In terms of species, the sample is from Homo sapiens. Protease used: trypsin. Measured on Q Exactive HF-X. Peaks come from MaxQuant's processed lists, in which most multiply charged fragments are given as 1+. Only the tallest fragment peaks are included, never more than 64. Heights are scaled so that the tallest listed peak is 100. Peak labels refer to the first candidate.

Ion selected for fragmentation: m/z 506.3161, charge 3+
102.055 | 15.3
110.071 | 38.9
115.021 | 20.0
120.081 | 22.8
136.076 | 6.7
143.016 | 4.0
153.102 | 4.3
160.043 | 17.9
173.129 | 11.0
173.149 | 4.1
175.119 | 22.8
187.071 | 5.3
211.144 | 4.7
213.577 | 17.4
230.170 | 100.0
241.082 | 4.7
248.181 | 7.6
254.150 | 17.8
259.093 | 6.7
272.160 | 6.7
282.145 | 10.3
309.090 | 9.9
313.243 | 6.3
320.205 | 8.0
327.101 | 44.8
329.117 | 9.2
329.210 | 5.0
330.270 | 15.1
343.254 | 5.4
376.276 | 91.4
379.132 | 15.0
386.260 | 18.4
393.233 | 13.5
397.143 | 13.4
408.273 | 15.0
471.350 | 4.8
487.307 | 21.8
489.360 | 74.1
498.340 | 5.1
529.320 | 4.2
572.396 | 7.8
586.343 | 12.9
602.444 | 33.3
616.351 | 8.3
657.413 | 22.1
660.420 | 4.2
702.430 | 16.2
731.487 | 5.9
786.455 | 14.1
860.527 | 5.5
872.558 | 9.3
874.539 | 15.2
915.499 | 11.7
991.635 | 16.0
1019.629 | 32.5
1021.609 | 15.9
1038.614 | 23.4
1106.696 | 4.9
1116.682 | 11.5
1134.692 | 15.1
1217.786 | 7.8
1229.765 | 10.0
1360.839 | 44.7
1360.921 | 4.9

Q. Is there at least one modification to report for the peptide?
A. Yes. What should be reported: acetylation on the N-terminus, a TMT 6/10/11-plex tag on K4 and a TMT 6/10/11-plex tag on K9.

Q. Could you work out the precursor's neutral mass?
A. 1515.926 Da, obtained as 3 × (m/z − 1.00728).

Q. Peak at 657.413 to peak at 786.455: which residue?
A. A residue mass of 129.043, that of glutamate (E), matches the observed gap of 129.042.

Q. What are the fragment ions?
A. 102.055 = E immonium, 187.071 = b2, 230.170 = intact tag, 272.160 = a3, 282.145 = b3-H2O, 320.205 = b4-H2O^2+, 329.210 = b4^2+, 376.276 = y1, 471.350 = y2-H2O, 489.360 = y2, 602.444 = y3, 616.351 = int(K[TMT6plex]EE), 657.413 = b4, 731.487 = y4, 786.455 = b5, 860.527 = y5, 915.499 = b6, 1217.786 = y6

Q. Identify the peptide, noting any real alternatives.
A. [Acetyl]-GSLK[TMT6plex]EELLK[TMT6plex], confident

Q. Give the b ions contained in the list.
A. b2, b4, b5 and b6.

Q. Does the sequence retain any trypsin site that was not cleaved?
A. 1; cleavage was missed after K4.

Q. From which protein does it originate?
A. Switch-associated protein 70 (SWAP70, Q9UH65), residues 2 to 10.

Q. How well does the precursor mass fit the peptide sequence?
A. The m/z should be 506.3165 in theory, so the error is -0.9 ppm.